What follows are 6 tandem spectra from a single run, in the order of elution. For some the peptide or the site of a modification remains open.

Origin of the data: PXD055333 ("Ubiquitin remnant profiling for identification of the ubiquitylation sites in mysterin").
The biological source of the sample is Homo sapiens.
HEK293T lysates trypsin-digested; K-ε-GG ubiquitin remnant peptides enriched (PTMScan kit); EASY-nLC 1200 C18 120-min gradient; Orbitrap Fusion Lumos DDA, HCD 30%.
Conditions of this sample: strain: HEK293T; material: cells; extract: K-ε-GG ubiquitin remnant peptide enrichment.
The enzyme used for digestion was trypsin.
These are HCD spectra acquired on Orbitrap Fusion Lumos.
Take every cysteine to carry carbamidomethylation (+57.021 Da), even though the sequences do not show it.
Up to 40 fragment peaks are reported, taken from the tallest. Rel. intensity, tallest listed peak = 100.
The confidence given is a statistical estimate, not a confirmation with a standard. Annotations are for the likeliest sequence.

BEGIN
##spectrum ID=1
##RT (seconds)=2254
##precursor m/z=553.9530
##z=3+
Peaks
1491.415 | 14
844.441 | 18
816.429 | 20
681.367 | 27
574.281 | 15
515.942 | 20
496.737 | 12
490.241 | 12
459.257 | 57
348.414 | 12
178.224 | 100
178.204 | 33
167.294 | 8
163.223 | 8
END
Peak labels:
y4: 459.257
y5 +D: 574.281
y6 +K[GG]: 816.429
y7 2+ +Y: 490.241
b6: 681.367
b7 +Y: 844.441
Top hit: IRPADQYK[GG]DPQSK
Confidence: fairly confident

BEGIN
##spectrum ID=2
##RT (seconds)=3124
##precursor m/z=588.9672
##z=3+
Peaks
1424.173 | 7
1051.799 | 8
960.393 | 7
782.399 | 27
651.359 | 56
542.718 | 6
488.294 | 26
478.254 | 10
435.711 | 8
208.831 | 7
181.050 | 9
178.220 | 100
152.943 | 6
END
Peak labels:
y3 +AK[GG]R: 488.294
y4 +Y: 651.359
y5 +M: 782.399
b6 2+: 435.711
Top hit: LDHK[GG]FDLMYAK[GG]R
Confidence: doubtful

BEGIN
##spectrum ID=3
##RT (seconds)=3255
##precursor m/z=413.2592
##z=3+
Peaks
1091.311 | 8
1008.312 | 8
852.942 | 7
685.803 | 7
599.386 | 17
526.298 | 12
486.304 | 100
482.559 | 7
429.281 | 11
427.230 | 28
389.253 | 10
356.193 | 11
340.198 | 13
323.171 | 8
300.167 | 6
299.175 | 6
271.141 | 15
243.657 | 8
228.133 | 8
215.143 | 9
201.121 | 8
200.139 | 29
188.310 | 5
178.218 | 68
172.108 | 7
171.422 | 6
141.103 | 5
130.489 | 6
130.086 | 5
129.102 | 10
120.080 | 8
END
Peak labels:
y2 +K[GG]K: 389.253
y3 +P: 486.304
y3 2+: 243.657
y4 +L: 599.386
b2 +NI: 228.133
b3 +Q: 356.193
b4 +A: 427.230
b5 +V: 526.298
y1-H2O: 129.102
y1-NH3: 130.086
a2: 200.139
int(PK[GG]): 340.198
Top hit: NIQAVLLPK[GG]K
Confidence: confident

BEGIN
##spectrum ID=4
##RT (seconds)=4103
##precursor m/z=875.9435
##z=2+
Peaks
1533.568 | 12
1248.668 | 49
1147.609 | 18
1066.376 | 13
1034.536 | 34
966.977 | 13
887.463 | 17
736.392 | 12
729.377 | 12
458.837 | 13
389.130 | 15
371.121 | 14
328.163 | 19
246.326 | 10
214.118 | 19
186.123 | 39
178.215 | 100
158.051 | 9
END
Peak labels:
y6: 887.463
y7 +F: 1034.536
y9 +TL: 1248.668
b4: 389.130
b4-H2O: 371.121
Top hit: DADSITLFDVQQK[GG]R via the M+1 peak
Confidence: fairly confident

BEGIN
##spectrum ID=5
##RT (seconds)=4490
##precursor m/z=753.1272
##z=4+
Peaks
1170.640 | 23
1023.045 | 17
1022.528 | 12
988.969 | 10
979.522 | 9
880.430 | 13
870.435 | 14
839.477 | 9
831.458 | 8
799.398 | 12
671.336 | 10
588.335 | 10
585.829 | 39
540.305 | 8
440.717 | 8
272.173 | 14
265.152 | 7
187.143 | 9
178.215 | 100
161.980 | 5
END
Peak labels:
y5: 588.335
y8 +GSV: 831.458
y10 +PK[GG]: 1170.640
y10 2+: 585.829
b5: 671.336
b6 +Q: 799.398
b7 +A: 870.435
Top hit: DK[GG]EAIQAYSESLMTSAPK[GG]GSVLQEAK
Confidence: doubtful

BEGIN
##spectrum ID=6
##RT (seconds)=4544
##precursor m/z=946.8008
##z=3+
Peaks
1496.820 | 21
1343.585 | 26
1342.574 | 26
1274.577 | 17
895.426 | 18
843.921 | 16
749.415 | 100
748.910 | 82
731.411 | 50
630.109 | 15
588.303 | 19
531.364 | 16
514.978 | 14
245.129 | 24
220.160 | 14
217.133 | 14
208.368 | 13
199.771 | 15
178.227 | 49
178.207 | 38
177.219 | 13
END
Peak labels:
y6: 731.411
y12: 1496.820
y12 2+: 748.910
b2 +PF: 245.129
b5 +LTE: 588.303
b12: 1342.574
a2: 217.133
y12 2+ isotope: 749.415
b12 isotope: 1343.585
Top hit: PFLTESYSSSQDPPEK[GG]SIPICTLK
Confidence: tentative